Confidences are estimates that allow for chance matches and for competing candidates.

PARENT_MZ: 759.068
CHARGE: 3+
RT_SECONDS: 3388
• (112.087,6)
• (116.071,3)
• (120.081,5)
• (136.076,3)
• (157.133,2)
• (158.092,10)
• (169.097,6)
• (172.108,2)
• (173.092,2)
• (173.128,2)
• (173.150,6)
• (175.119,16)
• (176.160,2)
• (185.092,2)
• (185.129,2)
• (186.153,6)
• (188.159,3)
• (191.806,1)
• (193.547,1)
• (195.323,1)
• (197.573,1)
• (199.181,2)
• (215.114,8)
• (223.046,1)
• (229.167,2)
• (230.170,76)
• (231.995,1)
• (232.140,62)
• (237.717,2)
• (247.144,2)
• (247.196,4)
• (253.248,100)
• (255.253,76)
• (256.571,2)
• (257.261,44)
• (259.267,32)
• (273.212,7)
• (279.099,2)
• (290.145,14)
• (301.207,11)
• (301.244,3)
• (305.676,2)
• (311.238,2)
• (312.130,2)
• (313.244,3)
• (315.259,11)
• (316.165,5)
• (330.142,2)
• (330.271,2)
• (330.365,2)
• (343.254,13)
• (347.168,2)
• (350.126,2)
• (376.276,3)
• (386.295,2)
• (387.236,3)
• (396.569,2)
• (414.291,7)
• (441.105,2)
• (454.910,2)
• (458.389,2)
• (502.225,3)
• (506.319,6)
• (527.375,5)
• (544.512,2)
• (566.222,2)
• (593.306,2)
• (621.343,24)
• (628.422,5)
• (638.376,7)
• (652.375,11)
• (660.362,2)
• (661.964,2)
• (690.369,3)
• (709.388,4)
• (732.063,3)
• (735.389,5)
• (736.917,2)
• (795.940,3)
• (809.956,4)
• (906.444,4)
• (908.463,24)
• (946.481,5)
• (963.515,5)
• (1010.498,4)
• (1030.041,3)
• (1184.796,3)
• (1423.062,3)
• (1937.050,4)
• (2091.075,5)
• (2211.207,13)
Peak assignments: 175.12 [y_1]; 232.14 [y_2]; 347.17 [y_3]; 593.31 [y_5]; 908.46 [y_8]; 343.25 [b_1]; 506.32 [b_2]; 621.34 [b_3]; 735.39 [b_4]; 158.09 [y_1-NH3]; 215.11 [y_2-NH3]; 330.14 [y_3-NH3]; 946.48 [b_6-CH4SO]; 315.26 [a_1]; 316.17 [int PAF]; 112.09 [imm(R-NH3)]; 120.08 [imm(F)]; 136.08 [imm(Y)]; 230.17 [intact tag]
Proposed sequence: (+229.16)-IYDNM(+15.99)QK(+229.16)PAFVFDGR
Match probability: 0.99
Close rivals: none in contention
Mods: a TMT 6/10/11-plex tag on the N-terminus, oxidation on M5 and a TMT 6/10/11-plex tag on K7
Share of listed intensity explained: 37%
Bonds covered: 9 of 14
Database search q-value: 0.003
Measured neutral mass: 2274.182 Da

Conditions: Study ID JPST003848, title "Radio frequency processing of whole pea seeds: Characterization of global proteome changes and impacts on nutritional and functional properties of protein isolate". Source species: Lathyrus oleraceus subsp. oleraceus. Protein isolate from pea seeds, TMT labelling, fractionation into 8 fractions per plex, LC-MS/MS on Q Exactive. The enzyme used for digestion was trypsin. These spectra were measured on Q Exactive.